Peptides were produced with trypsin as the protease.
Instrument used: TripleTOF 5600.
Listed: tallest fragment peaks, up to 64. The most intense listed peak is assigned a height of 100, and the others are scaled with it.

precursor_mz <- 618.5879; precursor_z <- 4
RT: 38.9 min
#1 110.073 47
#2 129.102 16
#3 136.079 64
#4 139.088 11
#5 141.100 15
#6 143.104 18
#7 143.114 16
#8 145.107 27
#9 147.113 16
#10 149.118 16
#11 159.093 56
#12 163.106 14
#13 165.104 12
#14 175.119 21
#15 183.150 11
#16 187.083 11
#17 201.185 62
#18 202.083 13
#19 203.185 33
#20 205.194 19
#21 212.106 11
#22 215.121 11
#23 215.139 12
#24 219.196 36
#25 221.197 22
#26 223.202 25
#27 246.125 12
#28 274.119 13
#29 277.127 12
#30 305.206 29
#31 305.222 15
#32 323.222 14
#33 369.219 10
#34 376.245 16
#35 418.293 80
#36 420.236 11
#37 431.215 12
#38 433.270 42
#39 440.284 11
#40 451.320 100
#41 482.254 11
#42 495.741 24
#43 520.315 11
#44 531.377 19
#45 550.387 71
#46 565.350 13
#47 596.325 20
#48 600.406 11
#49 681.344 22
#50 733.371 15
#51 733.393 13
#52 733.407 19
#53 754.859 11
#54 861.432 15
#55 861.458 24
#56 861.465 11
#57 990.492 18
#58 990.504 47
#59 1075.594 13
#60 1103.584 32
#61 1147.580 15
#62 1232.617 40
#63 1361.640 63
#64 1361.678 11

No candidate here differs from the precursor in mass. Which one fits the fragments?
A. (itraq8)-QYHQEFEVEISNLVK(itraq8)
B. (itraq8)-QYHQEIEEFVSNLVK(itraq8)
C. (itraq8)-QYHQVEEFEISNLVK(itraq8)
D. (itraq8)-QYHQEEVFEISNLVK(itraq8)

B, that is, (itraq8)-QYHQEIEEFVSNLVK(itraq8). Matched b and y ions per candidate: 7 for A, 12 for B, 6 for C and 7 for D.

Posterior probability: 99%
Peak labels: Imm-H 110.07, b1 433.27, y1 451.32, y2 550.39, b2 596.33, b8(2+) 681.34, b3 733.39, b9(2+) 754.86, b4 861.46, y12-17(2+) 861.47, b5 990.49, b6 1103.58, b7 1232.62, b8 1361.68